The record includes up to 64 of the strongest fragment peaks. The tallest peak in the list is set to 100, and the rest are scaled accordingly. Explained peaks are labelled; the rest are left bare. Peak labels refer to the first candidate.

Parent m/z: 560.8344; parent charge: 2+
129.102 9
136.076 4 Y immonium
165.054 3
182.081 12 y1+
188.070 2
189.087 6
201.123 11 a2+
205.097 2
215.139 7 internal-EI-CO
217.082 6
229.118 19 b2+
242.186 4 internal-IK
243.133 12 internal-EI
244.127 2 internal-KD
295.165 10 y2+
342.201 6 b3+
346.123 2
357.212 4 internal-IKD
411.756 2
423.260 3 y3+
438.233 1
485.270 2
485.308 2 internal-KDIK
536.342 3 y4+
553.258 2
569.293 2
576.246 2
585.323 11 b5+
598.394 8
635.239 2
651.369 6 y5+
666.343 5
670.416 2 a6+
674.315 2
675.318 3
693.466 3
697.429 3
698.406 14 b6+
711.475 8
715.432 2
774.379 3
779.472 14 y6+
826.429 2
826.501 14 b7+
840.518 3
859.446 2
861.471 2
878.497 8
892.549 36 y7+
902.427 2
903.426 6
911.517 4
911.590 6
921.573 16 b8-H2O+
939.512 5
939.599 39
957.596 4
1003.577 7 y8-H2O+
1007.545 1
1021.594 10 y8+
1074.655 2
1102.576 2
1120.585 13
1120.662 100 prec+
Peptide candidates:
1. VEIKDIKLY 99%
Theoretical neutral mass: 1119.6540 Da
Share of listed intensity explained: 65%
Cleavages seen: 8 of 8
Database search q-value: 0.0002
Protein match: Intermembrane lipid transfer protein VPS13D (VPS13D, Q5THJ4)
Location: 1424-1432
Protein's organism: Homo sapiens
Neutral mass: 1119.654 Da
Order not fixed by the main ion series: none

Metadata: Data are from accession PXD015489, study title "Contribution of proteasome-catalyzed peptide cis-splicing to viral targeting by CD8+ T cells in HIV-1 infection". The material is from Homo sapiens. Sample conditions: strain: C8166; material: T cell line cells; treatment: HIV-1 IIIB infection; extract: HLA class I-bound peptides (W6/32 immunoprecipitation). Take into account that no protease digestion was applied to these peptides. Mass spectrometer used: Orbitrap Fusion Lumos.